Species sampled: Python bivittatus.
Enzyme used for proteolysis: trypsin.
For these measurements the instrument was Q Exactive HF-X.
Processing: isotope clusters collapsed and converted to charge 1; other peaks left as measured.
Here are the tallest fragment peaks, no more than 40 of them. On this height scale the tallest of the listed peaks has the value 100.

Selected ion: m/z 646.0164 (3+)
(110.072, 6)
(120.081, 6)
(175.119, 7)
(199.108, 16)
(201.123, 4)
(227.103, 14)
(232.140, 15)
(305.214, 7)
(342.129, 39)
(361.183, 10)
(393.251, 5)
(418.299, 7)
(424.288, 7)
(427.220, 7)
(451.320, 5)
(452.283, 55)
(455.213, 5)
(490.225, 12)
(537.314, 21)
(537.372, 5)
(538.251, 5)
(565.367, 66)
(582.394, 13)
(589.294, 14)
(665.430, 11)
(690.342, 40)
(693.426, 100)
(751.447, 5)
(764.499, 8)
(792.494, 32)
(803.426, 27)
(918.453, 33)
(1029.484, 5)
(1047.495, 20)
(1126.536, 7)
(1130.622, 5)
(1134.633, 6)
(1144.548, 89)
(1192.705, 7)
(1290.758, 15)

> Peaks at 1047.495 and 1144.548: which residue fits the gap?
Spacing 97.053 -> proline (P), residue mass 97.053.

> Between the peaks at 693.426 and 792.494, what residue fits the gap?
Peak-to-peak difference 99.068; matches valine (V), residue mass 99.068.

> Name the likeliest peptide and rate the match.
[TMTpro]-FLQVPEDITVEEGR [0.99]

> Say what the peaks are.
120.08 F immonium, 175.12 y1, 199.11 int. PE-CO, 201.12 int. TV, 227.10 int. PE, 232.14 y2, 305.21 cleaved tag, 342.13 int. PED, 361.18 y3, 424.29 a1, 452.28 b1, 455.21 int. PEDI, 490.23 y4, 537.37 a2, 565.37 b2, 589.29 y5, 665.43 a3, 690.34 y6, 693.43 b3, 764.50 a4, 792.49 b4, 803.43 y7, 918.45 y8, 1029.48 y9-H2O, 1047.50 y9, 1126.54 y10-H2O, 1144.55 y10

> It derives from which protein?
Myotilin isoform X1 (MYOT, A0A9F2NW81), residues 271 to 284.